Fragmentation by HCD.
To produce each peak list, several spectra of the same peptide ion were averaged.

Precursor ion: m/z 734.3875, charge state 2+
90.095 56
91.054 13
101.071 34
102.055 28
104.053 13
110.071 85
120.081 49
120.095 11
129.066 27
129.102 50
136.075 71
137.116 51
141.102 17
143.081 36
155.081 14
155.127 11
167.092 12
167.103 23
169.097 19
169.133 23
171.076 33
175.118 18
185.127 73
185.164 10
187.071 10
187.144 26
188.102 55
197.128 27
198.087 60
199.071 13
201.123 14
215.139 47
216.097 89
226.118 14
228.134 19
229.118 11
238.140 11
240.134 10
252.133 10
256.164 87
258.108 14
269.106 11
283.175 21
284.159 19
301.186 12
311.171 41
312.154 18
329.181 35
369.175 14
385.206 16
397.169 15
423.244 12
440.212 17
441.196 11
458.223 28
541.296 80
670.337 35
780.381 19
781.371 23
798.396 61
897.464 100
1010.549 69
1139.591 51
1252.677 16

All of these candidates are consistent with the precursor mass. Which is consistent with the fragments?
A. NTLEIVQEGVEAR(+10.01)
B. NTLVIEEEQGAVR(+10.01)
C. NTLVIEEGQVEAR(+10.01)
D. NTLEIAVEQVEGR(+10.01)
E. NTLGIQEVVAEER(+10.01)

A, that is, NTLEIVQEGVEAR(+10.01). Matching b and y ions: 13 for A, 6 for B, 8 for C, 8 for D and 5 for E.

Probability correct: 99%
Ion assignments: 101.071 imm. Q, 102.055 imm. E, 185.127 y1+, 187.071 internal EG, 187.144 internal TL-CO, 188.102 a2+, 197.128 internal TL-H2O, 198.087 b2-H2O+, 199.071 b2-NH3+, 201.123 internal VE-CO, 215.139 internal TL, 216.097 b2+, 228.134 internal VQ, 229.118 internal VE, 256.164 y2+, 258.108 internal QE, 301.186 a3+, 311.171 b3-H2O+, 312.154 b3-NH3+, 329.181 b3+, 385.206 y3+, 440.212 b4-H2O+, 441.196 b4-NH3+, 458.223 b4+, 541.296 y5+, 670.337 y6+, 780.381 y7-H2O+, 781.371 y7-NH3+, 798.396 y7+, 897.464 y8+, 1010.549 y9+, 1139.591 y10+, 1252.677 y11+